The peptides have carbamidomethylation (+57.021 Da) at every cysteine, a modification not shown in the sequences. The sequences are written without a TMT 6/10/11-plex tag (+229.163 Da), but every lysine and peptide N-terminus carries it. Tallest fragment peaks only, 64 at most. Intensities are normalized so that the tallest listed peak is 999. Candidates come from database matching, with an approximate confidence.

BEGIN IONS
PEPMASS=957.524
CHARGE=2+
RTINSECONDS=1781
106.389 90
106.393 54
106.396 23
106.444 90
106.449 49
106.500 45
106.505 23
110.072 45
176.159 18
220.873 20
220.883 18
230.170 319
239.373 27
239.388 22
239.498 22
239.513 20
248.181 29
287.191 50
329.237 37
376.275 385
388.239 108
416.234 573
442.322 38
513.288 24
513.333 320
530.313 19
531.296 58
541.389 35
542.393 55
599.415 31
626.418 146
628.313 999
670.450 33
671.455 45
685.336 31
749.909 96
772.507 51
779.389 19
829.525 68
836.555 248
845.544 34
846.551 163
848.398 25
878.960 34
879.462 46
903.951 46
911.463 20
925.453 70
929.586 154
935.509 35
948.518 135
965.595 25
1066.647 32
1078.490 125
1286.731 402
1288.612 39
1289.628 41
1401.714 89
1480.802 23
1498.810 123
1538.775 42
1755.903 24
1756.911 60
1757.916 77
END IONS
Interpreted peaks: 376.275 -> y1+, 513.333 -> y2+, 626.418 -> y3+, 836.555 -> y5+, 965.595 -> y6+, 1066.647 -> y7+, 1286.731 -> y9+, 1498.810 -> y11+, 749.909 -> y11++, 287.191 -> b1+, 416.234 -> b2+, 513.288 -> b3+, 628.313 -> b4+, 685.336 -> b5+, 848.398 -> b6+, 1078.490 -> b8+, 1401.714 -> b11+, 1538.775 -> b12+, 1480.802 -> y11-H2O+, 388.239 -> a2+, 948.518 -> precursor-H2O++, 110.072 -> immonium H, 230.170 -> intact tag
Peptide candidates:
#1 GEPN[Deamidated]GYTEPILHK | confident
Backbone bonds with an ion: 11 of 12
Protein match: Malate synthase G (glcB, A0ABX6NK01)
Protein positions: 703-715
Taxon: Oceanidesulfovibrio marinus
Observed mass: 1913.033 Da

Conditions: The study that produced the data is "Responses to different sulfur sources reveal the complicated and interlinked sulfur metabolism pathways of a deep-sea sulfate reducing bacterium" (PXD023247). The biological source of the sample is Oceanidesulfovibrio marinus. The sample: run type: fraction series; strain: CS1; material: cells. Protease for the digest: trypsin. The measurements used Q Exactive Plus as the mass spectrometer and HCD for fragmentation.